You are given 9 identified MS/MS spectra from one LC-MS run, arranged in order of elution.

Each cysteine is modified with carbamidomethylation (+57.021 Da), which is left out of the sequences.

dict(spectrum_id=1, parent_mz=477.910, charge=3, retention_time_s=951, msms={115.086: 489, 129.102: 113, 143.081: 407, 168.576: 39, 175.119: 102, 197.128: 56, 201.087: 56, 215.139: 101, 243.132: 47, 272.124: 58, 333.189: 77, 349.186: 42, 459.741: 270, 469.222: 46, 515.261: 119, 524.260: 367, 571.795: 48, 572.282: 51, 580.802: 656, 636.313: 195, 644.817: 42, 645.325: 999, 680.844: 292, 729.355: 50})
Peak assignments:
- 175.119: y(1)
- 333.189: y(3)
- 459.741: y(8)^2+
- 524.260: y(9)^2+
- 580.802: y(10)^2+
- 645.325: y(11)^2+
- 680.844: y(12)^2+
- 143.081: b(2)
- 272.124: b(3)
- 572.282: y(5)-H2O
- 515.261: y(9)-H2O^2+
- 571.795: y(10)-H2O^2+
- 636.313: y(11)-H2O^2+
- 115.086: a(2)
- 201.087: internal AE
- 215.139: internal EL-CO
- 243.132: internal EL
Likeliest peptide: AAELETARQESAR - firm, 99%
Modified residues: none

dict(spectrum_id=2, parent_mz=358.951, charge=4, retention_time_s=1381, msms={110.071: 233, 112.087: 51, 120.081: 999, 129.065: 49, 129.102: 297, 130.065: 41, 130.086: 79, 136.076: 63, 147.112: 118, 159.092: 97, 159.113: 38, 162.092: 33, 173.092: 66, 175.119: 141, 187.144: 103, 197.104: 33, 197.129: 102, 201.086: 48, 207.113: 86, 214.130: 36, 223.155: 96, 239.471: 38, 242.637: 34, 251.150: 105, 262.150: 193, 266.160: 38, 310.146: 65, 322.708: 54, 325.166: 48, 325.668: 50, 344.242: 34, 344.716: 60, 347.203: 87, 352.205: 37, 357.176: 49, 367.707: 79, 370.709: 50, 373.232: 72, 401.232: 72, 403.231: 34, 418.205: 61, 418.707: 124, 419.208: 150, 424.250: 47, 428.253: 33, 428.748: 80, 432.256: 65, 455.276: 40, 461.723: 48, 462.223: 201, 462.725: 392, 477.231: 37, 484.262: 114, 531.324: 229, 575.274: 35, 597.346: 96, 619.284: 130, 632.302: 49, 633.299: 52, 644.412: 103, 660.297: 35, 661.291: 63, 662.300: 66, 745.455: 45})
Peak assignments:
- 147.112: y(1)
- 432.256: y(3)
- 531.324: y(4)
- 644.412: y(5)
- 322.708: y(5)^2+
- 745.455: y(6)
- 373.232: y(6)^2+
- 428.253: b(4)
- 129.102: y(1)-H2O
- 130.086: y(1)-NH3
- 428.748: y(7)-H2O^2+
- 112.087: imm. R-NH3
Likeliest peptide: VKAEMETLVREK - good, 90%
Modified residues: none

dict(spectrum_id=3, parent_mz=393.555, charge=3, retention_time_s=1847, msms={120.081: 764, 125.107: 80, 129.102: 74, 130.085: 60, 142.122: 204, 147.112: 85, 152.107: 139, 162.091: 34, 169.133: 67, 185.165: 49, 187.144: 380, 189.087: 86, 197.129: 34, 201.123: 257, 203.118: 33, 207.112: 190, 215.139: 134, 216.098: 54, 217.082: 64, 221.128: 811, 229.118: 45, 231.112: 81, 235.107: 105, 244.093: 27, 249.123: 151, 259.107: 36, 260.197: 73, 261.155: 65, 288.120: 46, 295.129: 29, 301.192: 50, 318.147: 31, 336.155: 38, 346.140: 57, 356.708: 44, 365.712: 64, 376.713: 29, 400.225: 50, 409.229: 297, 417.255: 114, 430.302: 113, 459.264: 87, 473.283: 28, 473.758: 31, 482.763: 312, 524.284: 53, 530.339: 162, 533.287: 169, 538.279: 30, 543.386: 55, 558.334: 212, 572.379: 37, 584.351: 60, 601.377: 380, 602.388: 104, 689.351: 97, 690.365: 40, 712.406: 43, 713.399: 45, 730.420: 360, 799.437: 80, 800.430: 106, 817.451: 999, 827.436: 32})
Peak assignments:
- 147.112: y(1)
- 261.155: y(2)
- 417.255: y(3)
- 530.339: y(4)
- 601.377: y(5)
- 301.192: y(5)^2+
- 730.420: y(6)
- 365.712: y(6)^2+
- 817.451: y(7)
- 409.229: y(7)^2+
- 482.763: y(8)^2+
- 533.287: y(9)^2+
- 215.139: b(2)
- 129.102: y(1)-H2O
- 130.085: y(1)-NH3
- 400.225: y(3)-NH3
- 584.351: y(5)-NH3
- 712.406: y(6)-H2O
- 713.399: y(6)-NH3
- 356.708: y(6)-H2O^2+
- 799.437: y(7)-H2O
- 800.430: y(7)-NH3
- 473.758: y(8)-H2O^2+
- 524.284: y(9)-H2O^2+
- 197.129: b(2)-H2O
- 187.144: a(2)
- 189.087: internal SE-CO
- 207.112: internal FS-CO
- 217.082: internal SE
- 221.128: internal TF-CO
- 231.112: internal TF-H2O
- 235.107: internal FS
- 249.123: internal TF
- 288.120: internal SEA
- 318.147: internal TFS-H2O
- 336.155: internal TFS
- 120.081: imm. F
Likeliest peptide: LTFSEAIRNK - firm, 99%
Modified residues: none

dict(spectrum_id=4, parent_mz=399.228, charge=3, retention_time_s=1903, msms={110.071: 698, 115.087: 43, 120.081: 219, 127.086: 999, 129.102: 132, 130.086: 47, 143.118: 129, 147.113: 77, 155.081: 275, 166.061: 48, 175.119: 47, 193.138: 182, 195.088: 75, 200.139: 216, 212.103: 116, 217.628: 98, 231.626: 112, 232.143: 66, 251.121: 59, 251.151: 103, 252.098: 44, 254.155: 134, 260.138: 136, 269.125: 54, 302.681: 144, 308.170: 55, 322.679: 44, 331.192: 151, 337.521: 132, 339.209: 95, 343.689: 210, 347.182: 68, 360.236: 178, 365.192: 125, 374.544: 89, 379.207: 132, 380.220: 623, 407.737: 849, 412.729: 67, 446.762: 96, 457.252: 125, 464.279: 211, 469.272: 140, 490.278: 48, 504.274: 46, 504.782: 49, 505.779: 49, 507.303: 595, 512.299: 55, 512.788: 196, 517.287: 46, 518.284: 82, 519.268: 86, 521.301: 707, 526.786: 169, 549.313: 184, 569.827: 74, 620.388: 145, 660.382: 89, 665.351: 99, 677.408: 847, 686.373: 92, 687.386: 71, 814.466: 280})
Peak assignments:
- 175.119: y(1)
- 519.268: y(4)
- 260.138: y(4)^2+
- 507.303: b(5)
- 254.155: b(5)^2+
- 620.388: b(6)
- 677.408: b(7)
- 339.209: b(7)^2+
- 457.252: y(9)-NH3^2+
- 521.301: y(10)-NH3^2+
- 490.278: b(5)-NH3
- 660.382: b(7)-NH3
- 110.071: imm. H
Likeliest peptide: HKAGLLGLCAR - good, 85%
Modified residues: only the fixed ones | Protein's organism: Homo sapiens

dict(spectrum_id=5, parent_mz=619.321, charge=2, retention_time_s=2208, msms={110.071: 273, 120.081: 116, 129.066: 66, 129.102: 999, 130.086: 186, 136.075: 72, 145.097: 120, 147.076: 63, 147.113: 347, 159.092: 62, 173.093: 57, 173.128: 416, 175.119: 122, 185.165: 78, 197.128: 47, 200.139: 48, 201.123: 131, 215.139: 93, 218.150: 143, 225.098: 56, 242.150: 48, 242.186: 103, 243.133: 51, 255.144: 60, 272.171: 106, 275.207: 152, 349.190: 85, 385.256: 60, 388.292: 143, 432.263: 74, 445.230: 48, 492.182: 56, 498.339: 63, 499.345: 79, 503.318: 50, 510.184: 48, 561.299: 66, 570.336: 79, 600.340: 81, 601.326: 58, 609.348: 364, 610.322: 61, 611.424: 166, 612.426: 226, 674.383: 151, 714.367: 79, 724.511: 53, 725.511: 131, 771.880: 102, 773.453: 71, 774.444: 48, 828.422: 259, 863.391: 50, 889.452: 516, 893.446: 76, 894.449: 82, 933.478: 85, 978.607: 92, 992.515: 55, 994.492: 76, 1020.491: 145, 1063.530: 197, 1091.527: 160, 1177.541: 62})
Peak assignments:
- 147.113: y(1)
- 218.150: y(2)
- 349.190: y(3)
- 570.336: b(6)
- 889.452: b(9)
- 445.230: b(9)^2+
- 1020.491: b(10)
- 1091.527: b(11)
- 129.102: y(1)-H2O
- 130.086: y(1)-NH3
- 200.139: y(2)-H2O
- 201.123: y(2)-NH3
- 1063.530: a(11)
- 610.322: p-H2O^2+
- 120.081: imm. F
Likeliest peptide: SRGIGVFGDMAK - good, 90%
Modified residues: none | Protein's organism: Mus musculus

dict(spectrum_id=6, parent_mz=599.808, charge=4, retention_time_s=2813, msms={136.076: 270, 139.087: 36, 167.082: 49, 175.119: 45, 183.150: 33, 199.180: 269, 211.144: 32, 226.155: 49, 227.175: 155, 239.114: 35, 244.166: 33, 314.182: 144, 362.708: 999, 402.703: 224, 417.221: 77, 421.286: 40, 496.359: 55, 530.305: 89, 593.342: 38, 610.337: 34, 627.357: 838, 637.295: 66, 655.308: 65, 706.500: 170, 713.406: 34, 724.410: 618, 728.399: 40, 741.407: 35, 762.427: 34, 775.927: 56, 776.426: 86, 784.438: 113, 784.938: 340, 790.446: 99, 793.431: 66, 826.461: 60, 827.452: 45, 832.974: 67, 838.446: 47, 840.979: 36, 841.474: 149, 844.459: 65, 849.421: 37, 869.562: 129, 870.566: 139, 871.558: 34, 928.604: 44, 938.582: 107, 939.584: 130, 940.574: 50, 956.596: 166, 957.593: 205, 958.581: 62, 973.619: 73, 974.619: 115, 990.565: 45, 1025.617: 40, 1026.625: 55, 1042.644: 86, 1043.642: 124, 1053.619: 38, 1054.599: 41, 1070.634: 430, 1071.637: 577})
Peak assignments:
- 244.166: y(2)
- 790.446: y(7)
- 990.565: y(9)
- 741.407: y(14)^2+
- 239.114: b(2)
- 655.308: b(6)
- 226.155: y(2)-H2O
- 637.295: b(6)-H2O
- 136.076: imm. Y
Likeliest peptide: THSVETPYGSVTFTVYGTPKPK - good, 90%
Modified residues: none
Probably co-isolated: ILIRPLYSNPPLNGAR, charge 3, m/z 598.68; its peaks: y(1) 175.119, b(2) 227.175, y(4) 417.221, b(4) 496.359, y(5) 530.305, y(6) 627.357, b(6) 706.500, y(7) 724.410, b(7) 869.562, b(8) 956.596, b(9) 1070.634

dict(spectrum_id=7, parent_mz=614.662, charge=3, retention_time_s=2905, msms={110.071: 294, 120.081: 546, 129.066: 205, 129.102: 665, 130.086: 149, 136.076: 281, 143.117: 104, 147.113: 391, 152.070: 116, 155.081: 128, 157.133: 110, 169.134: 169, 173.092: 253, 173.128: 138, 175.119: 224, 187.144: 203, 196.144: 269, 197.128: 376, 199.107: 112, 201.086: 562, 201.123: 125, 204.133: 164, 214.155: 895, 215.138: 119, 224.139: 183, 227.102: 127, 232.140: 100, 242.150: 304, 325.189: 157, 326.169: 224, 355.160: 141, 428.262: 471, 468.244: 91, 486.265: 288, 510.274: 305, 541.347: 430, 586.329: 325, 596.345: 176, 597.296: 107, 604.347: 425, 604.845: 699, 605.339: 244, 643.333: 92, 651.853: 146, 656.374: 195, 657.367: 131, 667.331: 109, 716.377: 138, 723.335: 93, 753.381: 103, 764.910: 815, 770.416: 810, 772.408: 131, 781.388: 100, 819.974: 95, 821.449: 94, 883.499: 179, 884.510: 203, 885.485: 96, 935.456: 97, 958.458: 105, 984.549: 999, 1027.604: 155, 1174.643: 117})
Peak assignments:
- 147.113: y(1)
- 204.133: y(2)
- 1027.604: y(10)
- 1174.643: y(11)
- 651.853: y(12)^2+
- 716.377: y(13)^2+
- 764.910: y(14)^2+
- 510.274: y(14)^3+
- 821.449: y(15)^2+
- 201.086: b(2)
- 129.102: y(1)-H2O
- 130.086: y(1)-NH3
- 428.262: y(8)-H2O^2+
- 173.092: a(2)
- 355.160: internal PEQ
- 468.244: internal IPEQ
- 120.081: imm. F
Likeliest peptide: AEIPEQFGPIRTVAEGK - firm, 99%
Modified residues: none | Protein's organism: Mus musculus

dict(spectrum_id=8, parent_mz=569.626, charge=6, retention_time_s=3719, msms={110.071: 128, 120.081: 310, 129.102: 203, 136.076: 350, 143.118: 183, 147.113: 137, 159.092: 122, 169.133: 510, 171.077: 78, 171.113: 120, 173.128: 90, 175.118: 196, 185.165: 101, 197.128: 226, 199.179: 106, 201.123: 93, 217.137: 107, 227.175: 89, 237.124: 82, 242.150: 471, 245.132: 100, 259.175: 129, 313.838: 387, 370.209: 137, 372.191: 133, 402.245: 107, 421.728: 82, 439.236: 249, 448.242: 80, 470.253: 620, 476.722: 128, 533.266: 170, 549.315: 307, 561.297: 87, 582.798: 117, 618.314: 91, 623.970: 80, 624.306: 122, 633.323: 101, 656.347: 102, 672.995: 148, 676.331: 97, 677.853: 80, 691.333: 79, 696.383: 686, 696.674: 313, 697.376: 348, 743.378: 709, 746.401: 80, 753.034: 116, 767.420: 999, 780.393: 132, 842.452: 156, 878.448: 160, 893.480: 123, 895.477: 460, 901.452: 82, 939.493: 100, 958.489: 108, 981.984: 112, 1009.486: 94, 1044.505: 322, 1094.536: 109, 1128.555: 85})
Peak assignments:
- 175.118: y(1)
- 656.347: y(6)
- 743.378: y(7)
- 372.191: y(7)^2+
- 842.452: y(8)
- 421.728: y(8)^2+
- 939.493: y(9)
- 470.253: y(9)^2+
- 313.838: y(9)^3+
- 476.722: b(8)^2+
- 533.266: b(9)^2+
- 582.798: b(10)^2+
- 618.314: b(11)^2+
- 623.970: b(16)^3+
- 672.995: b(17)^3+
- 1044.505: b(18)^2+
- 696.674: b(18)^3+
- 561.297: y(11)-H2O^2+
- 1128.555: b(20)-H2O^2+
- 110.071: imm. H
- 120.081: imm. F
- 159.092: imm. W
- 624.306: b(16)^3+ iso1
Likeliest peptide: WTNHRGAEIVADTFRDFAVSTVPVSGSSHLR - good, 90%
Modified residues: none | Protein's organism: Mus musculus

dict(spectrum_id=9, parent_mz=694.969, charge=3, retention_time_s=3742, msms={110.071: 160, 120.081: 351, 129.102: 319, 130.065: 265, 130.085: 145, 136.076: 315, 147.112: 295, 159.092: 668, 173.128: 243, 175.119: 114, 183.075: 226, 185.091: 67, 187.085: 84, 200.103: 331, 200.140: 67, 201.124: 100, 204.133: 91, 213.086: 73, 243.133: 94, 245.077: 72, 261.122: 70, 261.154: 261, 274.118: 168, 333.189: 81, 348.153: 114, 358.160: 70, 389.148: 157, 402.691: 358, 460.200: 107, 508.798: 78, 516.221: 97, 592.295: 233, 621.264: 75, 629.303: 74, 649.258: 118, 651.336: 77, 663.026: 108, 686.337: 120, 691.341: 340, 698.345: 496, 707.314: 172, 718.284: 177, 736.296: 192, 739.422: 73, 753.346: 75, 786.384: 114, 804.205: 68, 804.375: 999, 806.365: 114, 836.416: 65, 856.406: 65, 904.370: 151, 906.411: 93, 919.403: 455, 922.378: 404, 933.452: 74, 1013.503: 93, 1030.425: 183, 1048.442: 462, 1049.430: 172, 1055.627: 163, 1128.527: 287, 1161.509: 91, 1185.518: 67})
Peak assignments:
- 147.112: y(1)
- 592.295: y(5)
- 707.314: y(6)
- 804.375: y(7)
- 402.691: y(7)^2+
- 919.403: y(8)
- 460.200: y(8)^2+
- 1048.442: y(9)
- 1161.509: y(10)
- 274.118: b(2)
- 389.148: b(3)
- 649.258: b(5)
- 736.296: b(6)
- 922.378: b(7)
- 129.102: y(1)-H2O
- 130.085: y(1)-NH3
- 1030.425: y(9)-H2O
- 516.221: y(9)-NH3^2+
- 718.284: b(6)-H2O
- 904.370: b(7)-H2O
- 185.091: internal DP-CO
- 213.086: internal DP
- 243.133: internal LE
- 245.077: internal ED
- 261.122: internal PY
- 348.153: internal PYS
- 358.160: internal LED
- 136.076: imm. Y
- 159.092: imm. W
Likeliest peptide: ICDPYSWLEDPDSEQTK - firm, 99%
Modified residues: only the fixed ones | Protein's organism: Mus musculus

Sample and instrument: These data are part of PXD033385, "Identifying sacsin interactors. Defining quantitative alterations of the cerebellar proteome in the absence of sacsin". Organisms in this study: Homo sapiens and Mus musculus. Conditions of this sample: strain: C57BL/6; material: cerebellum; genotype: wild type; extract: whole tissue lysate (8 M urea); method: Orbitrap Exploris 480. Cleavage enzyme: trypsin. Which fragmentation method? HCD.